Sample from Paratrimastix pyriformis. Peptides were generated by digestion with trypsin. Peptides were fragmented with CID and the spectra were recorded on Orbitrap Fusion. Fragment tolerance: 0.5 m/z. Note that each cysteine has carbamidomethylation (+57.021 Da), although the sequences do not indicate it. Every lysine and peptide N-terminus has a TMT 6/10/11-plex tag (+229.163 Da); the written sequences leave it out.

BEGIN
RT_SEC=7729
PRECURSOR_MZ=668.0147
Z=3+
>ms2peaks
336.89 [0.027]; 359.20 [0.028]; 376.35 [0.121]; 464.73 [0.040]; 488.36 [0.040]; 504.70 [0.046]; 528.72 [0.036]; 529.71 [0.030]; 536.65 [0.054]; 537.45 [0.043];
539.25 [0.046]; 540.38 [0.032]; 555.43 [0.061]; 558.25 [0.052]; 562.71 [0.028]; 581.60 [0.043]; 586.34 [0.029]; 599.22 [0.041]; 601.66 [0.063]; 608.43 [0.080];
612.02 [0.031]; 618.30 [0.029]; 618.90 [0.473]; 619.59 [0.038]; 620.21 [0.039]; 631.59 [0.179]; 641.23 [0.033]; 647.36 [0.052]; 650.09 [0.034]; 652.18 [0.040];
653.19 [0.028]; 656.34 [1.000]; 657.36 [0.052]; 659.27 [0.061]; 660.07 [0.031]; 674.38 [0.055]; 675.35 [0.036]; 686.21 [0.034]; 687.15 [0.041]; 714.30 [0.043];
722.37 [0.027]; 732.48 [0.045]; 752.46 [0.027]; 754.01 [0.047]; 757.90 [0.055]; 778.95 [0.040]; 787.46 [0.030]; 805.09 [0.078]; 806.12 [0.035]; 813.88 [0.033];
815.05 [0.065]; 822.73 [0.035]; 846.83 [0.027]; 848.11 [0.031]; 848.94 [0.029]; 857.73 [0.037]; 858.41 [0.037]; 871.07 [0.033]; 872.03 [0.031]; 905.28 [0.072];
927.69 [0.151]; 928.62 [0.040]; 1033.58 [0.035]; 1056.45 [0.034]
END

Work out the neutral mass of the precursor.
Multiplying (m/z − 1.00728) by 3 gives a neutral mass of 2001.022 Da.

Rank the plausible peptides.
AEQPCLEGTLWEALR
Assignment confidence: 99%

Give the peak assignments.
359.20: y3
488.36: y4
558.25: b3

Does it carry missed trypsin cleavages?
Count: 0.